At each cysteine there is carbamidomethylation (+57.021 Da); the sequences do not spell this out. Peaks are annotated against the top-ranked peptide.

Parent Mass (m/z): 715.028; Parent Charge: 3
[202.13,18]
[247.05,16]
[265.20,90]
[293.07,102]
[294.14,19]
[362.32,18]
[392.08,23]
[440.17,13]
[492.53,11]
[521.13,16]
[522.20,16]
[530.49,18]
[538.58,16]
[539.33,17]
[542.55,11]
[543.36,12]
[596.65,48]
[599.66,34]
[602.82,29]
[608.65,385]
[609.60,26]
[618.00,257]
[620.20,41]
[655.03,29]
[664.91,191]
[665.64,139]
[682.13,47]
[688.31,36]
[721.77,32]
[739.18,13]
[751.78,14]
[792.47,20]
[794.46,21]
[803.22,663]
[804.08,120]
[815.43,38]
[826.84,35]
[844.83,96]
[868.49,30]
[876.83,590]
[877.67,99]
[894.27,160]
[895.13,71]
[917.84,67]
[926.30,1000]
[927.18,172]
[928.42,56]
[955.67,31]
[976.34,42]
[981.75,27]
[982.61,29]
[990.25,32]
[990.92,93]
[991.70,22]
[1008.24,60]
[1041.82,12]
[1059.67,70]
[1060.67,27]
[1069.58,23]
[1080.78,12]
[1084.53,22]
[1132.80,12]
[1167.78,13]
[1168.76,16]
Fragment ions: 265.20 [a2] | 293.07 [b2] | 392.08 [b3] | 608.65 [y10 2+] | 618.00 [y15 3+] | 620.20 [y5] | 664.91 [y11 2+] | 803.22 [y13 2+] | 815.43 [b6] | 826.84 [b13 2+] | 876.83 [y14 2+] | 926.30 [y15 2+] | 990.92 [y16 2+] | 1059.67 [y9] | 1060.67 [y9 isotope] | 1084.53 [b8]
Best match: YEVM[+15.9949]YIIRPNIDEESKK
Confidence: 99%
Modifications: oxidation on M4; Elemental formula: C95H151N23O31S; Calculated mass: 2142.0667 Da; Bonds covered: 9 of 16; Protein: Small ribosomal subunit protein bS6 (rpsF, P21468); Residues: 4-20; Species: Bacillus subtilis; Neutral mass: 2142.062 Da; Residues whose order the peaks leave open: Y5-I6, P9-D12, E14-K17

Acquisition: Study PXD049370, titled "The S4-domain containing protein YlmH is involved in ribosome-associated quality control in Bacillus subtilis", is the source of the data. Species: Bacillus subtilis subsp. subtilis str. 168. Recorded for this sample: strain: 168; material: cells; medium: LB; extract: anti-FLAG affinity pull-down, in-gel tryptic digest. The proteins had been digested by trypsin. Data were collected on Q Exactive Plus. MS2 resolution: low (0.5 m/z tolerance).